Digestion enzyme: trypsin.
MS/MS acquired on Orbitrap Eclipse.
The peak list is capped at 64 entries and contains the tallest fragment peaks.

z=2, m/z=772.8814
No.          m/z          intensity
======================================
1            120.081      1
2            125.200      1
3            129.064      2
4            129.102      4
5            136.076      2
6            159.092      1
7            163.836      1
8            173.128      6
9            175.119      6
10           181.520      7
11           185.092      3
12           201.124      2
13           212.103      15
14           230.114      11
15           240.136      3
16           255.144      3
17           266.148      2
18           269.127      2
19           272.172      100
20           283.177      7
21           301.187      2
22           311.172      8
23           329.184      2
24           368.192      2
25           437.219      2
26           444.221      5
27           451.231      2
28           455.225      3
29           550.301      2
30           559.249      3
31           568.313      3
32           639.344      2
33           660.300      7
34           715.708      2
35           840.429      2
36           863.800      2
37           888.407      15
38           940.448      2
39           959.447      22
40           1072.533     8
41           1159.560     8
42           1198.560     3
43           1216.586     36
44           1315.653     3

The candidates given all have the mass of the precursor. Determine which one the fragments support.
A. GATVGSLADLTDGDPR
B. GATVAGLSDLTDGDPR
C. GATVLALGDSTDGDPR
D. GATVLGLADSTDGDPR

A, i.e. GATVGSLADLTDGDPR. How many b and y ions match? 14 for A, 11 for B, 10 for C and 10 for D.

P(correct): 0.99
Ion assignments: 129.06 b2, 173.13 int(TV-CO), 175.12 y1, 201.12 int(TV), 212.10 b3-H2O, 230.11 b3, 255.14 y2-NH3, 272.17 y2, 301.19 a4, 311.17 b4-H2O, 329.18 b4, 368.19 b5-H2O, 444.22 y4, 455.23 b6-H2O, 559.25 y5, 568.31 b7-H2O, 639.34 b8-H2O, 660.30 y6, 888.41 y8, 959.45 y9, 1072.53 y10, 1159.56 y11, 1198.56 y12-H2O, 1216.59 y12, 1315.65 y13